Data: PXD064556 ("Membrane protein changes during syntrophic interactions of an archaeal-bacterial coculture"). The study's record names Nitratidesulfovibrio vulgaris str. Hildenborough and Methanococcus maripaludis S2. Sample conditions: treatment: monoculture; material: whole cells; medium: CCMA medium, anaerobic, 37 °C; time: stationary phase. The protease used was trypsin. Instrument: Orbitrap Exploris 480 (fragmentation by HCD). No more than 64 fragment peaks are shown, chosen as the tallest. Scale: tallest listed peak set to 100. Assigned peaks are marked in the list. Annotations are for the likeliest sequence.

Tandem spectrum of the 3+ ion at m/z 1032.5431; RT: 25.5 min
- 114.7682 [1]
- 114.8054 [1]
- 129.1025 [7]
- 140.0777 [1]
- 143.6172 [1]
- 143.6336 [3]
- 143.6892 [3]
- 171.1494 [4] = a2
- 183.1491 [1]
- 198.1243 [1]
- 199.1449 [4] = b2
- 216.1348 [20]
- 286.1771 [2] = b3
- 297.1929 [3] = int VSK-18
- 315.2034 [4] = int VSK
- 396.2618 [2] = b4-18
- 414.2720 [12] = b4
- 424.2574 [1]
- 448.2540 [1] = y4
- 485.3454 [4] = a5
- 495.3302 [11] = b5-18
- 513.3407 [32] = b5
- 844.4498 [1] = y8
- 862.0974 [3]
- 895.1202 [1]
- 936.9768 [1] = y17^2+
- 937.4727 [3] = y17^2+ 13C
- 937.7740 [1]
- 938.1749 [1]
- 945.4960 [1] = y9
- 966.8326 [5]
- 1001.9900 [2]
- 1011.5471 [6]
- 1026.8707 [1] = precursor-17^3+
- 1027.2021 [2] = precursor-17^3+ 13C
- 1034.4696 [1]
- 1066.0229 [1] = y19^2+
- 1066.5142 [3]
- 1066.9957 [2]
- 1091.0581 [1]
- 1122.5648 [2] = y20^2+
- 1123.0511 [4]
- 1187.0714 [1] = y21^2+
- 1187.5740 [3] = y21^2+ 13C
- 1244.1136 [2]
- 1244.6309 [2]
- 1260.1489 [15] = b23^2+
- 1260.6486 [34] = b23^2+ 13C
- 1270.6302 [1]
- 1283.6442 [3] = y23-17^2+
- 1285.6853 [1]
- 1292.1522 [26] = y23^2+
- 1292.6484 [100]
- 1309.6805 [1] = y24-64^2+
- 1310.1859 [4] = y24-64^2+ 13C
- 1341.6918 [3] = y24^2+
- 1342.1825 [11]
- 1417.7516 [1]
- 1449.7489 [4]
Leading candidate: VVSKVPLEIEEGNNM[Oxidation]RPELTPAVETTAR, probability 0.90
Modified residues: oxidation on M15
Elemental formula: C132H223N37O46S
Intensity explained: 48%
Backbone bonds with an ion: 12 of 27
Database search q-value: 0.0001
Protein: Flagella accessory protein D (flaD, Q6LWN9)
Protein positions: 177-204
Residues whose order the peaks leave open: P6-L7, G12-L19, P21-V23, T25-R28